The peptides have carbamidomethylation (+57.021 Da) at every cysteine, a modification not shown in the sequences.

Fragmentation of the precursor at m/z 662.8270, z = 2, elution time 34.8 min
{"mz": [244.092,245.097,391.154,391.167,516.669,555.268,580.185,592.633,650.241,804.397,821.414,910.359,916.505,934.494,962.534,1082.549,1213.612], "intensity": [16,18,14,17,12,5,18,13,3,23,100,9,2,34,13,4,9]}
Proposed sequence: NEFIPSDFSIR
Probability correct: 90%
Mods: none
Elemental formula: C60H89N15O19
Share of listed intensity explained: 62%
Residues the ladder does not order: N1-E2, P5-R11
Ions assigned: y7 at 821.414, y8 at 934.494, b2 at 244.092, b3 at 391.167, y7-NH3 at 804.397, y8-H2O at 916.505

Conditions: Sampled organism(s): Nicotiana benthamiana. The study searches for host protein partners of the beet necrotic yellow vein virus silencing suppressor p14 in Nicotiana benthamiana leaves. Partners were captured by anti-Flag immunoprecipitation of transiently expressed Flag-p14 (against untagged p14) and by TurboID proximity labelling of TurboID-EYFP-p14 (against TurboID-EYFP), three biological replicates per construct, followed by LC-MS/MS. Enzyme used for proteolysis: trypsin.